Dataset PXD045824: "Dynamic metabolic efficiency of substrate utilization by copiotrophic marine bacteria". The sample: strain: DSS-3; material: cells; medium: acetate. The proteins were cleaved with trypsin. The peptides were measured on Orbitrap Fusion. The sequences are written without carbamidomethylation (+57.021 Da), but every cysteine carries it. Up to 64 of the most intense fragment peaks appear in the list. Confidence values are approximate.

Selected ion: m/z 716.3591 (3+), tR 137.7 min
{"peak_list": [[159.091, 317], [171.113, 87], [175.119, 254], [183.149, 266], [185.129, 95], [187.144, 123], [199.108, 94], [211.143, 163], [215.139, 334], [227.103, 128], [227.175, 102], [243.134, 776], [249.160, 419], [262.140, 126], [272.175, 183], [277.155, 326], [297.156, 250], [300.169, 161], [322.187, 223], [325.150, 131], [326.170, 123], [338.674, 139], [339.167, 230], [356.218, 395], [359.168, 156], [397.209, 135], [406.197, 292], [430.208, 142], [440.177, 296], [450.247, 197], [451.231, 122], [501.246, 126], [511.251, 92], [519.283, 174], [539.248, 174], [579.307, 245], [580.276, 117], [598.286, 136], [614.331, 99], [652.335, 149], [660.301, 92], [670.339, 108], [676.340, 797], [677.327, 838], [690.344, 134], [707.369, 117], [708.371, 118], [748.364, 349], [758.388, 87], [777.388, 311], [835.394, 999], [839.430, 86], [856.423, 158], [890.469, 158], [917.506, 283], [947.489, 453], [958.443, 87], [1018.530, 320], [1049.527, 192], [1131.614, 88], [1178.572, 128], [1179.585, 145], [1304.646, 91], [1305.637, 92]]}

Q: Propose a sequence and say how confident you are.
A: EGGVDVLWLETISAPEEFR
Confidence: 99%

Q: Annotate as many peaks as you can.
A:
159.091	immonium W
175.119	y1
322.187	y2
325.150	b4-H2O
339.167	y5 2+
440.177	b5-H2O
451.231	y3
539.248	b6-H2O
580.276	y4
652.335	b7-H2O
660.301	y5-NH3
670.339	b7
677.327	y5
748.364	y6
835.394	y7
856.423	b8
1049.527	y9
1178.572	y10
1179.585	y10 M+1
Apparently also in the isolation window: IELLYPLGENSPIQGFLDK [z=3] - b2 243.134, y2 262.140, b3 356.218, y6 707.369, y8 917.506, y12 1304.646